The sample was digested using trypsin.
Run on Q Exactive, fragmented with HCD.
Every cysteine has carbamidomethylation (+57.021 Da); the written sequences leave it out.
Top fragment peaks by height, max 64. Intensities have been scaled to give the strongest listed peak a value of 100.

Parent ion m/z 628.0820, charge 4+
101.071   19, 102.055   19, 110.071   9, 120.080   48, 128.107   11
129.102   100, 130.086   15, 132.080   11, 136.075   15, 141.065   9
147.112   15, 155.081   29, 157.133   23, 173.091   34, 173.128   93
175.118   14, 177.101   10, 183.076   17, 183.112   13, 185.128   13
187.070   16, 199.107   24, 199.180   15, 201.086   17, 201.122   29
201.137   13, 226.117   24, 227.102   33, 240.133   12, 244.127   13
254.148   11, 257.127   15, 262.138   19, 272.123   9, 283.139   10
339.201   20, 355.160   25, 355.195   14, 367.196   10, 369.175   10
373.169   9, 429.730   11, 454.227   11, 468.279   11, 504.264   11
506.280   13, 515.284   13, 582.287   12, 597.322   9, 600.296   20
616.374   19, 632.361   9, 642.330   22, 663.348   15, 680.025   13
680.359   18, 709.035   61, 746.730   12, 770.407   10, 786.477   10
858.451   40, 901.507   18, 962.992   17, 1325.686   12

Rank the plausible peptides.
EAALSIGEGDKLPEQLPEKLEDK (99%)

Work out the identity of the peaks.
[(147.112, "y1 +K"), (262.138, "y2 +D"), (504.264, "y4 +LE"), (632.361, "y5 +K"), (858.451, "y7 +PE"), (429.730, "y7^2"), (1325.686, "y11"), (663.348, "y11^2"), (962.992, "y17^2"), (642.330, "y17^3"), (680.025, "y18^3 +I"), (709.035, "y19^3 +S"), (746.730, "y20^3 +L"), (770.407, "y21^3 +A"), (201.086, "b2 +EA"), (272.123, "b3 +A"), (129.102, "y1-H2O"), (130.086, "y1-NH3"), (373.169, "y3-H2O"), (183.076, "b2-H2O"), (367.196, "b4-H2O"), (454.227, "b5-H2O"), (102.055, "a1"), (173.091, "a2"), (244.127, "a3"), (339.201, "internal-QLP"), (355.160, "internal-PEQ"), (355.195, "internal-PEK"), (468.279, "internal-KLPE"), (597.322, "internal-PEKLE"), (101.071, "imm(Q)"), (680.359, "y18^3 13C")]

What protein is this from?
Multifunctional methyltransferase subunit TRM112-like protein (Bm13808, A0A0K0IZ33), residues 56 to 78.

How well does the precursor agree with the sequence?
From the calculated m/z, 628.0813, an error of +1.2 ppm follows.

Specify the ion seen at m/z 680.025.
The peak at m/z 680.025 is the ion y18^3, which here means the last 18 residues (IGEGDKLPEQLPEKLEDK), charge 3+.

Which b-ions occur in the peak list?
b2 and b3.